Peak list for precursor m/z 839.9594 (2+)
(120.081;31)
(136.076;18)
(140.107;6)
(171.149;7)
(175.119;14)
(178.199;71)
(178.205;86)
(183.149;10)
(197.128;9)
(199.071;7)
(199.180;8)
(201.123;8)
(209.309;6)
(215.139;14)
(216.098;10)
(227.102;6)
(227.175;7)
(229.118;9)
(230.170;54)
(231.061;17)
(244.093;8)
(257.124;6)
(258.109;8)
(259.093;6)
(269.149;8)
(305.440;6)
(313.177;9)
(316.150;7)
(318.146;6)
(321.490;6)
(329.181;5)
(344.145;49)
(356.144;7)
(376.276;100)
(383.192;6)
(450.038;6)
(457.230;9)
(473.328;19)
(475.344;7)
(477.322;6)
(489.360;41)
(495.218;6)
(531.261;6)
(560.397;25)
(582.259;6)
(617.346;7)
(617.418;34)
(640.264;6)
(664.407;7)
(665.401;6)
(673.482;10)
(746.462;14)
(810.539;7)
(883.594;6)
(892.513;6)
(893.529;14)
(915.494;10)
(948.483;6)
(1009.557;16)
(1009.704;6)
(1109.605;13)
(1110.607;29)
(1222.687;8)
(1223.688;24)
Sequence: DDLLLTDFEGALK(tmt), 99%
Modifications: a TMT 6/10/11-plex tag on K13
Molecular formula: C73[13C]4H124N15[15N]O25
Monoisotopic mass: 1677.9028 Da
Precursor error: +0.9 ppm
Intensity explained: 43%
From protein: Rab GTPase-activating protein 1 (Rabgap1, A2AWA9)
Taxon: Mus musculus
Stretches of unproven order: T6-D7
Fragment ions:
imm. F: 120.081
cleaved tag: 230.170
b2: 231.061
internal-EGA: 258.109
a3: 316.150
b3: 344.145
y1: 376.276
b4: 457.230
y2: 489.360
y3: 560.397
y4: 617.418
y5: 746.462
y6: 893.529
y8: 1109.605
y9: 1222.687

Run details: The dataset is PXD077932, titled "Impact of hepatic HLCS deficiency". Sample origin: Mus musculus. Experimental condition: run type: fraction series; material: liver; genotype: Hlcs floxed; time: 24 h fasted; tmt mix: eGFP-injected control and iCre-injected Hlcs liver knockout; fraction: 18. enzyme=trypsin. Fragmentation: HCD; instrument: Orbitrap Fusion Lumos.